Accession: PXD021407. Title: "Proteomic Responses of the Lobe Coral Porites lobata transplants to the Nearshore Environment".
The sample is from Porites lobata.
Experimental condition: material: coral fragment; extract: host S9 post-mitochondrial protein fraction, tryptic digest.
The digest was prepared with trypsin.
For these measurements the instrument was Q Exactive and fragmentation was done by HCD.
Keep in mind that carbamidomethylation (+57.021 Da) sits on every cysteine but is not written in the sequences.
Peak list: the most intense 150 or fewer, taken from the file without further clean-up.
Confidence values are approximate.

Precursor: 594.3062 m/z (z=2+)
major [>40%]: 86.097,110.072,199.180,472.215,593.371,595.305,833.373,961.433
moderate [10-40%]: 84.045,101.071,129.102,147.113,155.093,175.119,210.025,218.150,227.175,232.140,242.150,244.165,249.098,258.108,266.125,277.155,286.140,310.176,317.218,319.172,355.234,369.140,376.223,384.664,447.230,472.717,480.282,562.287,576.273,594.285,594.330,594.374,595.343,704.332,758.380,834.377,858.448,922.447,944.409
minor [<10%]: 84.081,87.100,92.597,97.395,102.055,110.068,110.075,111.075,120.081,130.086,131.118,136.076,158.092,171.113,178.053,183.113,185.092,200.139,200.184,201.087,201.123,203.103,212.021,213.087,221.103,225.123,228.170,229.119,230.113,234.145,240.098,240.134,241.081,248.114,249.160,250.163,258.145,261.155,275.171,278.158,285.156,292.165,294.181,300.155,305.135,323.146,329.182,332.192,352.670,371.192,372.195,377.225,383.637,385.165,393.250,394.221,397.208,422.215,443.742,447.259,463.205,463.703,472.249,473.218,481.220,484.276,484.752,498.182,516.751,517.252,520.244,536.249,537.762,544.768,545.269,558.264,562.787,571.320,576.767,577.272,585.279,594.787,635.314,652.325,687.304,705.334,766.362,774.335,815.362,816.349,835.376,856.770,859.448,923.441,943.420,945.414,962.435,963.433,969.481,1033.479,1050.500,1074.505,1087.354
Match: ILQEQEQSGR
Match probability: 99%
Not ruled out: none close
PTMs: none; Share of listed intensity explained: 42%; Cleavages seen: 9 of 9; Precursor neutral mass: 1186.598 Da
Annotated peaks: [(175.119, "y1"), (232.140, "y2"), (319.172, "y3"), (447.230, "y4"), (576.273, "y5"), (704.332, "y6"), (352.670, "y6^2"), (833.373, "y7"), (961.433, "y8"), (481.220, "y8^2"), (537.762, "y9^2"), (227.175, "b2"), (355.234, "b3"), (484.276, "b4"), (158.092, "y1-NH3"), (558.264, "y5-H2O"), (687.304, "y6-NH3"), (815.362, "y7-H2O"), (816.349, "y7-NH3"), (943.420, "y8-H2O"), (944.409, "y8-NH3"), (472.215, "y8-H2O^2"), (199.180, "a2"), (230.113, "internal QE-CO"), (240.098, "internal QE-H2O"), (242.150, "internal LQ"), (258.108, "internal QE"), (371.192, "internal LQE"), (84.045, "imm. E-H2O"), (86.097, "imm. L/I"), (101.071, "imm. Q"), (102.055, "imm. E"), (87.100, "imm. L/I iso1"), (200.184, "a2 iso1"), (472.717, "y8-H2O^2 iso1"), (473.218, "y8-H2O^2 iso2"), (577.272, "y5 iso1"), (705.334, "y6 iso1"), (834.377, "y7 iso1"), (835.376, "y7 iso2"), (945.414, "y8-NH3 iso1"), (962.435, "y8 iso1"), (963.433, "y8 iso2")]